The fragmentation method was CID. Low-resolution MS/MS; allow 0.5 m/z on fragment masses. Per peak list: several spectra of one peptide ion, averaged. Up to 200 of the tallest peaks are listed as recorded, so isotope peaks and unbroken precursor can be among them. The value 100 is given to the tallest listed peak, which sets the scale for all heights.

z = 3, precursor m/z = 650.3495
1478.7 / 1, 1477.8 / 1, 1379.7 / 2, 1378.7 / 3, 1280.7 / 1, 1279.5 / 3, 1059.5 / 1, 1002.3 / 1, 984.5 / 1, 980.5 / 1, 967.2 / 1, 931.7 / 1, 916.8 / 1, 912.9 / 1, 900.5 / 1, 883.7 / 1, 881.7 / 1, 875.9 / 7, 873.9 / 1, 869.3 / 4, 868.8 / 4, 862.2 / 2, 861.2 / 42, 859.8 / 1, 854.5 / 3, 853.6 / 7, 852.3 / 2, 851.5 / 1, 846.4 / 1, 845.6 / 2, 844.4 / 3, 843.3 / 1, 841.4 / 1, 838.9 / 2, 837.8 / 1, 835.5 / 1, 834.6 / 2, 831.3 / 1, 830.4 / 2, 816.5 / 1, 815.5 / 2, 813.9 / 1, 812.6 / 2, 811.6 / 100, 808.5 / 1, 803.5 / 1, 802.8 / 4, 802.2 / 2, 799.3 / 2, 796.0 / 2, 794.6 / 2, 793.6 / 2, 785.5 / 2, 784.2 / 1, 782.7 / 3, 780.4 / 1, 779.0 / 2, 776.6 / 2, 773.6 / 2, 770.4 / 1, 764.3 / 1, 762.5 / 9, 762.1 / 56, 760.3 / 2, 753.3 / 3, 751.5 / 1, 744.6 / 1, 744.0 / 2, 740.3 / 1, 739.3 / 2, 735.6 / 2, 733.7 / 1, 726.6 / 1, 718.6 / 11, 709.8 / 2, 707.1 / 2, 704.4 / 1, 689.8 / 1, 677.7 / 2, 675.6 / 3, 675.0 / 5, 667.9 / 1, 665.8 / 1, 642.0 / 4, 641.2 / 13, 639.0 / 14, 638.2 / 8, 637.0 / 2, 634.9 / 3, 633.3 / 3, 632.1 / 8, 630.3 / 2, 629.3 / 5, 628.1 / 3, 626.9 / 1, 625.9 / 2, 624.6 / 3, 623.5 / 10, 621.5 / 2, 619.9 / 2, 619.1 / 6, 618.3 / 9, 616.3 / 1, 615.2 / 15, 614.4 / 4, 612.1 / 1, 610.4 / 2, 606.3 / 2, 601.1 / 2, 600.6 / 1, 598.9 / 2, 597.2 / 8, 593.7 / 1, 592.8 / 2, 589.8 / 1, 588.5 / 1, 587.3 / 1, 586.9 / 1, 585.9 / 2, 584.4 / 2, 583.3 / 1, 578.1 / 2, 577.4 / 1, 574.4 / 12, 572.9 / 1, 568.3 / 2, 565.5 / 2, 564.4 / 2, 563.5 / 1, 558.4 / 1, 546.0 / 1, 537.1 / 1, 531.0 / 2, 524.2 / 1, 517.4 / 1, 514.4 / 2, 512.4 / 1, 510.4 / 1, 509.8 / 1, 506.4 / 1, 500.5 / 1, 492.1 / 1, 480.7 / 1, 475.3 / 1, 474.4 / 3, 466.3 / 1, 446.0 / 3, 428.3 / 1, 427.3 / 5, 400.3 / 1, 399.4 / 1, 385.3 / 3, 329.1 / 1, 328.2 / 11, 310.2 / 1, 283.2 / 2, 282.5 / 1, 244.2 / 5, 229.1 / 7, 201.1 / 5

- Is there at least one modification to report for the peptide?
  No.

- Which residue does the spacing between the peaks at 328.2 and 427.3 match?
  gap=99.1; residue=valine (V); residue mass=99.1

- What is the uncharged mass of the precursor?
  1948.027 Da; that is (m/z − 1.00728) times 3.

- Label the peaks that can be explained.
  201.1 a2, 229.1 b2, 244.2 y2, 328.2 b3, 427.3 b4, 428.3 b4+i, 474.4 y9(2+), 514.4 b5, 574.4 y11(2+) or y17(3+), 618.3 y12(2+), 675.0 y13(2+), 718.6 y14(2+), 762.1 y15(2+), 811.6 y16(2+), 853.6 b17(2+), 861.2 y17(2+)

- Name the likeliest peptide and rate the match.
  DLVVSSNSSLGHPILADPK
Confidence in the match: 0.99

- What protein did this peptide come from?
  DNA-directed RNA polymerase II subunit RPB3 (rpb3, P37382), residues 121 to 139.

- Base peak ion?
  The ion at m/z 811.6 is y16(2+), corresponding to the last 16 residues (VSSNSSLGHPILADPK), charge 2+.

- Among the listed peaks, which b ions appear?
  b2, b3, b4, b5 and b17.